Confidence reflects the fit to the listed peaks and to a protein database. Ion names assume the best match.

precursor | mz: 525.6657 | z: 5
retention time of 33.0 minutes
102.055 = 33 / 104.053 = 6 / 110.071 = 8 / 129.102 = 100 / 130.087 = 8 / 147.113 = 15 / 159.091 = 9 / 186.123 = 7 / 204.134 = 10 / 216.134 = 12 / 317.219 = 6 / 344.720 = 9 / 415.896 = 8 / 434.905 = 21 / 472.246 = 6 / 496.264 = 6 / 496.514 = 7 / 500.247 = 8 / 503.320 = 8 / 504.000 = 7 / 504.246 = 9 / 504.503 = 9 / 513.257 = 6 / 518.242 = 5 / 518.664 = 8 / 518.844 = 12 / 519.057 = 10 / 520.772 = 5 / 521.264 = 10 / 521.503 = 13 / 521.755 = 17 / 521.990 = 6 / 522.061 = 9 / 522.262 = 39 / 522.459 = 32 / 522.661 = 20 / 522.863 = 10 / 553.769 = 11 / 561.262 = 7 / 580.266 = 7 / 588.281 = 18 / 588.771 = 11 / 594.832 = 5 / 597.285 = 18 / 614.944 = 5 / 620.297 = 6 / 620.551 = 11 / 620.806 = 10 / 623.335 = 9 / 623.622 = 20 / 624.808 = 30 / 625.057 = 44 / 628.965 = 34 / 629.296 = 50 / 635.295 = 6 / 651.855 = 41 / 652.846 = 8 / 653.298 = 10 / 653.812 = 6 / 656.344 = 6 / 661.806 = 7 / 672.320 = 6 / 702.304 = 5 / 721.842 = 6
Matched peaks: 147.113 y1 +K, 204.134 y2 +G, 317.219 y3 +I, 503.320 y5 +SV, 344.720 y7 2+ +GK, 594.832 y12 2+, 415.896 y13 3+ +G, 651.855 y14 2+ +G, 434.905 y14 3+, 553.769 b10 2+, 597.285 b11 2+ +S, 661.806 b12 2+ +E, 129.102 y1-H2O, 130.087 y1-NH3, 186.123 y2-H2O, 588.281 b11-H2O 2+, 588.771 b11-NH3 2+, 653.298 b12-NH3 2+, 522.061 p-H2O 5+, 522.262 p-NH3 5+, 102.055 imm(E), 104.053 imm(M), 522.459 p-NH3 5+ isotope, 522.661 p-NH3 5+ 2nd isotope, 522.863 p-NH3 5+ 3rd isotope
Top candidate: KPFKNTM[+15.9949]GGESEGGGGKEEGKSVIGK - 90%
Modifications: oxidation on M7
Chemical formula: C110H182N32O40S
Theoretical neutral mass: 2623.2912 Da
Error: +0.4 ppm
Share of listed intensity explained: 51%
Bonds covered: 10 of 25
Order not fixed by the main ion series: K1-E10, G15-E19, G20-K21, S22-V23

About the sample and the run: Sample details: material: tempeh; extract: SDS lysate, S-Trap tryptic peptides. The proteins were cleaved with trypsin. Instrument = Orbitrap Exploris 480; fragmentation = HCD.